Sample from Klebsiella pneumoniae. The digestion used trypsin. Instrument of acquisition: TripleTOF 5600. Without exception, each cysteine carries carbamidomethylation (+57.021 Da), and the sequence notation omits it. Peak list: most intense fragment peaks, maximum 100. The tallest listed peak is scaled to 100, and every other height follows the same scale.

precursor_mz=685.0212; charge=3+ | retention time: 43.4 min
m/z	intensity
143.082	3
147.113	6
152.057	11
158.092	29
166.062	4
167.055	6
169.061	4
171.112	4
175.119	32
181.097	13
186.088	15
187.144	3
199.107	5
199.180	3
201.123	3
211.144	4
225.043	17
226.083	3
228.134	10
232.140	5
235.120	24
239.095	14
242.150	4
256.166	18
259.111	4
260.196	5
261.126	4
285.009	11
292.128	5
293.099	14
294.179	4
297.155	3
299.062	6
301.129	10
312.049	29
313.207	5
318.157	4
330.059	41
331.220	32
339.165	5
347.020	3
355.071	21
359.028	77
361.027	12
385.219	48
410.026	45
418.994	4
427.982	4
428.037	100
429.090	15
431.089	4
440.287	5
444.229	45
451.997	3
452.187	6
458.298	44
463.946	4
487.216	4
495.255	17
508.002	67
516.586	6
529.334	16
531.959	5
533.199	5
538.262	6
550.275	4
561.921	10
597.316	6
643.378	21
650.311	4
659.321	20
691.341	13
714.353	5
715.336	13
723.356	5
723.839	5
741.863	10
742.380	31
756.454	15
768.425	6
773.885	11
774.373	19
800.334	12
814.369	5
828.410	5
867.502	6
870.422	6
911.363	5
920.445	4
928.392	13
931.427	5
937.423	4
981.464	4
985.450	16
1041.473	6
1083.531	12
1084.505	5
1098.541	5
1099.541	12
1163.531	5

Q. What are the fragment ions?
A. [(147.113, "y1 +K"), (260.196, "y2 +L"), (458.298, "y4 +PT"), (529.334, "y5 +A"), (643.378, "y6 +N"), (186.088, "b2 +NA"), (800.334, "b7"), (928.392, "b8 +Q"), (1041.473, "b9 +I"), (440.287, "y4-H2O"), (256.166, "y5-H2O++"), (867.502, "y8-NH3"), (768.425, "y13-H2O++"), (169.061, "b2-NH3"), (911.363, "b8-NH3"), (158.092, "a2")]

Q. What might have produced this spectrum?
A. {"NANEAHYQIQQLNAPTLK": 0.99}